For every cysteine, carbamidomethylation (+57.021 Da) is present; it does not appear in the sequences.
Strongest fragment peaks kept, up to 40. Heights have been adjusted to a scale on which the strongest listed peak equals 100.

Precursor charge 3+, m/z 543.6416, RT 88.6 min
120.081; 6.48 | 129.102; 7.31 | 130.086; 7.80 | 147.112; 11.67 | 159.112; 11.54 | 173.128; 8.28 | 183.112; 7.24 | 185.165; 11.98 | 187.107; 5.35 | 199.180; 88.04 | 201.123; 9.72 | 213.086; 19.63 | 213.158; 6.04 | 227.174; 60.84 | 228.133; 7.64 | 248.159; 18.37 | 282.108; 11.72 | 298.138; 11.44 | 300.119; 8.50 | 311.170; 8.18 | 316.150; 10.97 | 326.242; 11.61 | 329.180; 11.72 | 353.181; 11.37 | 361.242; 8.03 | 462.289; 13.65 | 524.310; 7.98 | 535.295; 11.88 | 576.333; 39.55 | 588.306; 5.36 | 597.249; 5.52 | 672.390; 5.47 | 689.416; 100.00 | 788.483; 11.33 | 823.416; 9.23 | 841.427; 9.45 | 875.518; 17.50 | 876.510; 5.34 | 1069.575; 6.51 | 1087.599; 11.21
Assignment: LIVTDPDSVLNTLTK
Estimated confidence: 99%
Modified residues: none
Formula: C72H125N17O25
Intensity explained: 95%
Cleavages seen: 11 of 14
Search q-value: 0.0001
Protein's organism: Marchantia polymorpha
Precursor neutral mass: 1627.903 Da
Peak annotations: y1 = 147.112, y2 = 248.159, y3 = 361.242, y4 = 462.289, y5 = 576.333, y6 = 689.416, y7 = 788.483, y8 = 875.518, y10 = 1087.599, b2 = 227.174, b3 = 326.242, b8 = 841.427, y1-H2O = 129.102, y1-NH3 = 130.086, y6-NH3 = 672.390, y10-H2O = 1069.575, y10-H2O++ = 535.295, b5-H2O = 524.310, b8-H2O = 823.416, a2 = 199.180, int. SV-CO = 159.112, int. VT-CO = 173.128, int. VT-H2O = 183.112, int. IV-CO = 185.165, int. SV = 187.107, int. VT = 201.123, int. DP = 213.086, int. IV = 213.158, int. LN = 228.133, int. PDS-H2O = 282.108, int. VTD-H2O = 298.138, int. PDS = 300.119, int. LNT-H2O = 311.170, int. VTD = 316.150, int. LNT = 329.180

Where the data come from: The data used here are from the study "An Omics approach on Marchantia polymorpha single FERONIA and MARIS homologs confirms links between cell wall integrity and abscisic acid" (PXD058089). The biological material was derived from Marchantia polymorpha. Experimental condition: run type: fraction series; material: thallus with rhizoids; pooled conditions: Tak-1, Tak-2, Mpfer-1, Mpmri-1; extract: strong cation exchange fractionation; fraction: SCX fraction 6. The digest was prepared with trypsin. The instrument in this experiment was Q Exactive Plus; ions were fragmented by HCD.